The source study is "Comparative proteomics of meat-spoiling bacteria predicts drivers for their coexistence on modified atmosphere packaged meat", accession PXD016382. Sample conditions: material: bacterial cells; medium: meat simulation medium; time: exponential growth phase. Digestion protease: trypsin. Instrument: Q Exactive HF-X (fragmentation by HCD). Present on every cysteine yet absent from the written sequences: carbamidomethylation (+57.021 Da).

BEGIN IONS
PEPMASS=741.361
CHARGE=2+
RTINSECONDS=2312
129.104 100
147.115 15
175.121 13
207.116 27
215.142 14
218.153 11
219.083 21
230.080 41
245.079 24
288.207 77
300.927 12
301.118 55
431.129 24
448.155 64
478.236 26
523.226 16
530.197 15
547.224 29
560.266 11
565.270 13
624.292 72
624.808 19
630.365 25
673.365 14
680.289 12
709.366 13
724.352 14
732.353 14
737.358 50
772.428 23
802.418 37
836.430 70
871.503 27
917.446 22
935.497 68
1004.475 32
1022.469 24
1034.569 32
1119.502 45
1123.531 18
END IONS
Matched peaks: y1 +K = 147.115, y4 +NM[+15.9949]D = 523.226, y6 +IT = 737.358, y7 +V = 836.430, y8 +V = 935.497, y9 +V = 1034.569, b2 +DN = 230.080, b3 +A = 301.118, b4 +M[+15.9949] = 448.155, b5 +V = 547.224, y1-18 = 129.104, y6-64 = 673.365, y7-64 = 772.428, y8-64 = 871.503, b4-17 = 431.129, b5-17 = 530.197, prec-64^2 = 709.366, prec-18^2 = 732.353
Candidates:
1. DNAM[+15.9949]VVVITNM[+15.9949]DK 0.99
Share of listed intensity explained: 54%; Neutral mass: 1480.707 Da; Order taken from the database: D1-N2, I8-T9, N10-D12